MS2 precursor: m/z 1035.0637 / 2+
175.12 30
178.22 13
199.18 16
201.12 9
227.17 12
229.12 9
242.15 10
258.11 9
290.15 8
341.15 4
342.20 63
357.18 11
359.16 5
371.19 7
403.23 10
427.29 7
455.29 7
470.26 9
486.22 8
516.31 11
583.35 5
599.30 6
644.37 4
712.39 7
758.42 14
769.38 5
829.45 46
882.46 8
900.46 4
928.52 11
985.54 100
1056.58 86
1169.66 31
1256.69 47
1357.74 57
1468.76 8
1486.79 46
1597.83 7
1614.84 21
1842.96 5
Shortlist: {"LLDLQETSLAGVANQLLDR": "confident, 99%"}
Theoretical neutral mass: 2068.1164 Da
Precursor error: -1.7 ppm
Intensity explained: 96%
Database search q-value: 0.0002
From protein: Band 3 anion transport protein (SLC4A1, P02730)
Residues: 120-138
Organism: Homo sapiens
Observed mass: 2068.113 Da
Order not shown by the fragments: none
Peaks accounted for:
175.12 30 y1
178.22 13 ?
199.18 16 a2
201.12 9 internal-SL
227.17 12 b2
229.12 9 internal-LD
242.15 10 internal-LQ
258.11 9 internal-QE
290.15 8 y2
341.15 4 internal-QET-18
342.20 63 b3
357.18 11 internal-DLQ
359.16 5 internal-QET
371.19 7 internal-LQE
403.23 10 y3
427.29 7 a4
455.29 7 b4
470.26 9 internal-LDLQ
486.22 8 internal-DLQE
516.31 11 y4
583.35 5 b5
599.30 6 ?
644.37 4 y5
712.39 7 b6
758.42 14 y6
769.38 5 ?
829.45 46 y7
882.46 8 b8-18
900.46 4 b8
928.52 11 y8
985.54 100 y9
1056.58 86 y10
1169.66 31 y11
1256.69 47 y12
1357.74 57 y13
1468.76 8 ?
1486.79 46 y14
1597.83 7 y15-17
1614.84 21 y15
1842.96 5 y17

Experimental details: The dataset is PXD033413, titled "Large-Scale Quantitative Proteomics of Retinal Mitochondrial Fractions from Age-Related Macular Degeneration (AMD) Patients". Species: Homo sapiens. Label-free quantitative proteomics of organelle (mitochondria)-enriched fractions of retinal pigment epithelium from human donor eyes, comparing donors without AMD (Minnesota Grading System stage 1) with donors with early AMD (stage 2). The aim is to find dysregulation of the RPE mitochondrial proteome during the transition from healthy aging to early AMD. Enzymatic digestion was performed using trypsin. Analysis was carried out on Orbitrap Fusion Lumos.